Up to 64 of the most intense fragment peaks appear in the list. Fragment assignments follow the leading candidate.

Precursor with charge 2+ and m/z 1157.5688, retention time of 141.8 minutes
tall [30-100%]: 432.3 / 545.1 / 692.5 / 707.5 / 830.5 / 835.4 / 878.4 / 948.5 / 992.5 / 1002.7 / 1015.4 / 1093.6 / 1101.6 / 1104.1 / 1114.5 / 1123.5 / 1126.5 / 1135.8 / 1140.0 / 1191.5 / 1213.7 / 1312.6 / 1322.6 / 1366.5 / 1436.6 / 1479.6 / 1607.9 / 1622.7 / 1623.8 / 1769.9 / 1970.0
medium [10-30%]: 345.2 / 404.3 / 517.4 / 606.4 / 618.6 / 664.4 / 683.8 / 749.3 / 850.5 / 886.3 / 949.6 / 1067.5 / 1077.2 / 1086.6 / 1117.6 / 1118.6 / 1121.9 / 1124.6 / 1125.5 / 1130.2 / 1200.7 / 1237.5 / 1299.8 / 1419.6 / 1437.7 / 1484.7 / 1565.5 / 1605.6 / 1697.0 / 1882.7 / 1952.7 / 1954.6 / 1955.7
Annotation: 1769.9: y15; 1622.7: y14; 1970.0: y17; 1436.6: y12; 878.4: b6; 1366.5: b10; 948.5: y8; 692.5: b4; 545.1: b3; 992.5: b7; 1607.9: b12; 707.5: y6; 1479.6: b11; 1322.6: y11; 1191.5: y10; 432.3: b2; 1123.5: b8; 835.4: y7; 1623.8: y14 13C; 517.4: a3; 345.2: b1; 749.3: b5; 1437.7: y12 13C; 1237.5: b9; 1565.5: y13; 1419.6: y12-NH3; 606.4: y5; 1882.7: y16; 949.6: y8 13C; 1605.6: y14-NH3; 664.4: a4; 1124.6: b8 13C; 850.5: a6; 404.3: a2
Suggested sequence: (+229.16)-DSIFGENMNELQTFVANR
Est. probability: 99%
Mods: a TMT 6/10/11-plex tag on the N-terminus | Molecular formula: C97[13C]4H157N26[15N]O33S | Monoisotopic mass: 2313.1262 Da | Precursor mass error: -1.4 ppm | Share of listed intensity explained: 59% | Bonds covered: 13 of 17 | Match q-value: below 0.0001 | Organism: Mus musculus | Residues the ladder does not order: F14-R18

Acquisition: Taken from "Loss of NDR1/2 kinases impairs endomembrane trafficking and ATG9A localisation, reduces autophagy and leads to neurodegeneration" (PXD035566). Source organism: Mus musculus. Experimental condition: strain: C57BL/6J background; material: hippocampus; time: postnatal day 20; extract: total proteome (phospho-enrichment flow-through), high-pH reversed-phase fraction; tmt mix: 5 control and 5 Ndr1/2 double knockout hippocampi; fraction: high-pH fraction 4. Proteolysis was carried out with trypsin. Mass spectrometer: Orbitrap Eclipse. Fragmentation method: CID. Low-resolution MS/MS; allow 0.5 m/z on fragment masses.